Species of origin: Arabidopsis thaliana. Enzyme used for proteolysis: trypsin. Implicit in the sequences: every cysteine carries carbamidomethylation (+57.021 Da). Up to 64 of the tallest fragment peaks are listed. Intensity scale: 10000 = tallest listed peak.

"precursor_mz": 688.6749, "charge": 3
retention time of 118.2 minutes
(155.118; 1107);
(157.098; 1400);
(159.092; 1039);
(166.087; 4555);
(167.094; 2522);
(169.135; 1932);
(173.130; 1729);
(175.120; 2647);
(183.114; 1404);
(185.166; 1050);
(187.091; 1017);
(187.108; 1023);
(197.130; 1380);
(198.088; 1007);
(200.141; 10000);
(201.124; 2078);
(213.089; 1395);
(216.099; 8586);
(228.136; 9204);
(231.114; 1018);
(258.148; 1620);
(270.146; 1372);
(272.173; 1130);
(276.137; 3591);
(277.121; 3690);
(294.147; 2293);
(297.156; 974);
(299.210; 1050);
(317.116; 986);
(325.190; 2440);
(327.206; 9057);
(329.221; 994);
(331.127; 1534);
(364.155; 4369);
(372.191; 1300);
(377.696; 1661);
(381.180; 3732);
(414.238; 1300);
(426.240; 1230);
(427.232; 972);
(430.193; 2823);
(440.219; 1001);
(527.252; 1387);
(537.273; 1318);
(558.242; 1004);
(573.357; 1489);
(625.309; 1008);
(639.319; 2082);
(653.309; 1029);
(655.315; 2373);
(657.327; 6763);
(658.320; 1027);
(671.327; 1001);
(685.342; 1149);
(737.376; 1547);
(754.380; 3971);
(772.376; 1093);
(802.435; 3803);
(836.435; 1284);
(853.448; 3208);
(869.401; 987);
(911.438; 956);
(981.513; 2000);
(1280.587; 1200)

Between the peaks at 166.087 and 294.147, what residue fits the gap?
Measured gap 128.060 versus residue mass 128.059: a match to glutamine (Q).

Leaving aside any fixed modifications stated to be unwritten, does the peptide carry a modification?
No, nothing to report.

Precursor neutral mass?
Mass (neutral) 2063.003 Da, computed as (m/z − 1.00728) × 3.

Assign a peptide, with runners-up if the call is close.
NLVSQDPVQCSVTVGVSQF, probability 99%

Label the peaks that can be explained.
int(VG) at 157.098; y1 at 166.087; int(PV-28) at 169.135; int(VT-28) at 173.130; int(VT-18) at 183.114; int(VS) at 187.108; int(PV) at 197.130; int(SQ-18) at 198.088; a2 at 200.141; int(VT) at 201.124; int(DP) at 213.089; int(SQ) at 216.099; b2 at 228.136; int(TVG) at 258.148; y2-18 at 276.137; y2-17 at 277.121; y2 at 294.147; a3 at 299.210; int(PVQ) at 325.190; b3 at 327.206; int(SQD) at 331.127; y3-17 at 364.155; int(GVSQ) at 372.191; y3 at 381.180; b4 at 414.238; int(QDPV) at 440.219; y5 at 537.273; b6-18 at 639.319; b6 at 657.327; int(PVQCSV) at 671.327; b7 at 754.380; b8 at 853.448; b9 at 981.513

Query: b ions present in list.
b2, b3, b4, b6, b7, b8 and b9.

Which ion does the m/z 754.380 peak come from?
m/z 754.380 is identified as b7, representing the first 7 residues (NLVSQDP), charge 1+.

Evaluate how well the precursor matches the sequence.
The m/z should be 688.6737 in theory, so the error is +1.7 ppm.

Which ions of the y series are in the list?
y1, y2, y3 and y5.